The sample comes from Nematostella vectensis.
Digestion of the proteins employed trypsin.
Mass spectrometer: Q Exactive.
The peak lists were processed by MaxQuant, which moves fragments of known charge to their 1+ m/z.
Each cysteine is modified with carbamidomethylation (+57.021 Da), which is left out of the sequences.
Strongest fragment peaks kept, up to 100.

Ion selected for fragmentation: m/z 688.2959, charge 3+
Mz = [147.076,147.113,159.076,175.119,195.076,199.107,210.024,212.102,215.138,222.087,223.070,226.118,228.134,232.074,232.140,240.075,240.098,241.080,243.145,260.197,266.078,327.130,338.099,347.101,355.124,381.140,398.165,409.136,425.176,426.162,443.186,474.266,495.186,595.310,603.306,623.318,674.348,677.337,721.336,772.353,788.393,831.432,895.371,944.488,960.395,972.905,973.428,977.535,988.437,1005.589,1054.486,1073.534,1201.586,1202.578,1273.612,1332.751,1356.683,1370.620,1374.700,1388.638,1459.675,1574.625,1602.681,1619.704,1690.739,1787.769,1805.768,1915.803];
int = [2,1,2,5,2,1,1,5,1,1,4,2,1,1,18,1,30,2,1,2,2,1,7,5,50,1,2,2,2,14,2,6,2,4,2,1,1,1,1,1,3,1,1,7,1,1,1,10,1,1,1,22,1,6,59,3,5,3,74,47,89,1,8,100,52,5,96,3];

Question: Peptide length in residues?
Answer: Peptide length = 18 residues.

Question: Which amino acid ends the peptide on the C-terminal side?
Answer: The residue is arginine (R).

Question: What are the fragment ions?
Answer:
1619.704  y14
1805.768  y16
1459.675  y13
1273.612  y11
1690.739  y15
355.124  b3-H2O
1388.638  y12
240.098  b2-H2O
1073.534  y9
232.140  y2
426.162  b4-H2O
1602.681  y14-NH3
944.488  y8
1202.578  y10
474.266  y4
175.119  y1
347.101  internal-DAC
1787.769  y16-H2O
788.393  y7
1370.620  y12-H2O
1915.803  y17-H2O
241.080  b2-NH3
603.306  y5
674.348  y6
232.074  internal-AC
721.336  y13-H2O^2

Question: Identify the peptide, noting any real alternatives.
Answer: EQDACADAEERNAELEGR
Estimated confidence: 99%

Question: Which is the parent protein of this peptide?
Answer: Myosin motor domain-containing protein (NEMVEDRAFT_v1g60683, A7RUF8), residues 176 to 193.

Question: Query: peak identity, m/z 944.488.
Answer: The peak at m/z 944.488 comes from y8, that is, the last 8 residues (RNAELEGR), charge 1+.

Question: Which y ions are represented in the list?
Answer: y1, y2, y4, y5, y6, y7, y8, y9, y10, y11, y12, y13, y14, y15 and y16.